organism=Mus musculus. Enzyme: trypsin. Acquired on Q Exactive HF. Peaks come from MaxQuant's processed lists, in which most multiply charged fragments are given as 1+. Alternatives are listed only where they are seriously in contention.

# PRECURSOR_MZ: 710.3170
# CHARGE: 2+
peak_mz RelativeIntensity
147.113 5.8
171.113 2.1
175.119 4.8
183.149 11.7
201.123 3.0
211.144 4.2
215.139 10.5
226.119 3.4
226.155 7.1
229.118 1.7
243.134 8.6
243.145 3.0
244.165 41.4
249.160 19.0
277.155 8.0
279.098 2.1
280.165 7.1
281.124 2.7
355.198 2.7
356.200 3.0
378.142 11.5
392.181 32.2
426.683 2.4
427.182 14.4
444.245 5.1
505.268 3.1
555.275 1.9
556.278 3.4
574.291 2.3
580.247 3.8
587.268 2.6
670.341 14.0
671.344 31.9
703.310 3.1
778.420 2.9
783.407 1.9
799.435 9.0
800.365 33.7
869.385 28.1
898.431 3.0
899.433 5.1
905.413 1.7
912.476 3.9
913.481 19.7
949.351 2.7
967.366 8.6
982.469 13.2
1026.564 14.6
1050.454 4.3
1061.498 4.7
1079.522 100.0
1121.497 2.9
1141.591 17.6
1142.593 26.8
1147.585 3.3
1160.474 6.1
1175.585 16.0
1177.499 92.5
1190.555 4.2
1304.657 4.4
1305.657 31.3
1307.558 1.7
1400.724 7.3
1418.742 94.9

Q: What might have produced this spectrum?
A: IEPIS(+79.97)PNGNQDR (99%)

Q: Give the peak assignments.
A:
- y1, 175.119
- a2, 215.139
- b2, 243.134
- int(PIS(+79.97)), 378.142
- y10-H2O(2+), 580.247
- y6, 703.310
- y7, 800.365
- y8-H3PO4, 869.385
- y8-H2O, 949.351
- y8, 967.366
- y9-H3PO4, 982.469
- y10-H3PO4, 1079.522
- y10-NH3, 1160.474
- y10, 1177.499

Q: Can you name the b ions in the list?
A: b2.

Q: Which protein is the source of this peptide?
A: human endogenous retrovirus K endopeptidase (gag, Q61213), residues 810 to 821.

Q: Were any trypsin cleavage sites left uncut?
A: It has none.